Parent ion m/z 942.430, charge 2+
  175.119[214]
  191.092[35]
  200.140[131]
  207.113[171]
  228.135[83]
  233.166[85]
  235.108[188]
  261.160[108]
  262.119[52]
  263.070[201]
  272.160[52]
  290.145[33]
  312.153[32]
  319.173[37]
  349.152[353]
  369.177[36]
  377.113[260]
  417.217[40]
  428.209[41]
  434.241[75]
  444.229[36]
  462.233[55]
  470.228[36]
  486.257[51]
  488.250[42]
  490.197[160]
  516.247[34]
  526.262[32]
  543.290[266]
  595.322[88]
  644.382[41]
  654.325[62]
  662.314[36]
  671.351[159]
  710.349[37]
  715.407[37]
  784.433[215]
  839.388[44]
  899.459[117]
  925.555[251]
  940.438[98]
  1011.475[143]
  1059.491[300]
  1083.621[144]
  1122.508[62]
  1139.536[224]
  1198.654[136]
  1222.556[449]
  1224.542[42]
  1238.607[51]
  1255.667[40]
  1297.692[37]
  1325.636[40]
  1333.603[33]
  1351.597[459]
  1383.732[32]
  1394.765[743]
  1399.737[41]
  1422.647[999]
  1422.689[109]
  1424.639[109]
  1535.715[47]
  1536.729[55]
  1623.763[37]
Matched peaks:
- 175.12: y1 +R
- 290.15: y2 +D
- 543.29: y5 +GPV
- 671.35: y6 +Q
- 784.43: y7 +I
- 899.46: y8 +D
- 1059.49: y9 +C(+57.02)
- 1222.56: y10 +Y
- 1351.60: y11 +E
- 1422.65: y12 +A
- 1535.72: y13 +I
- 235.11: b2 +SF
- 349.15: b3 +N
- 462.23: b4 +I
- 662.31: b6 +AE
- 526.26: y5-17
- 654.33: y6-17
- 444.23: b4-18
- 516.25: b5-17
- 207.11: a2
- 434.24: a4
- 200.14: int NI-28
- 228.14: int NI
- 262.12: int FN
- 369.18: int GPVD
- 1536.73: y13+i
Possible sequences:
* SFNIAEYC(+57.02)DIQGPVDR (0.99)
Share of listed intensity explained: 55% | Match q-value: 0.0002 | Organism: Streptomyces rimosus | Observed mass: 1882.845 Da | Order not fixed by the main ion series: S1-F2, G12-V14

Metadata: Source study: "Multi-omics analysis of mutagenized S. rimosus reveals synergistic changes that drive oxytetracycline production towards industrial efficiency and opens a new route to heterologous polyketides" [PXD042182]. Origin (species): Streptomyces rimosus subsp. rimosus. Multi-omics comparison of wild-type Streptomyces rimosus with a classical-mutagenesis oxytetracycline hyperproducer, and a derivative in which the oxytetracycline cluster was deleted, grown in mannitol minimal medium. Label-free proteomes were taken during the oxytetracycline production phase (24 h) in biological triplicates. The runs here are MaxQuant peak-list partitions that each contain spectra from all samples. Recorded for this sample: material: cells. The digest was prepared with trypsin. These spectra were measured on Q Exactive HF. Processing: isotope clusters collapsed and converted to charge 1; other peaks left as measured.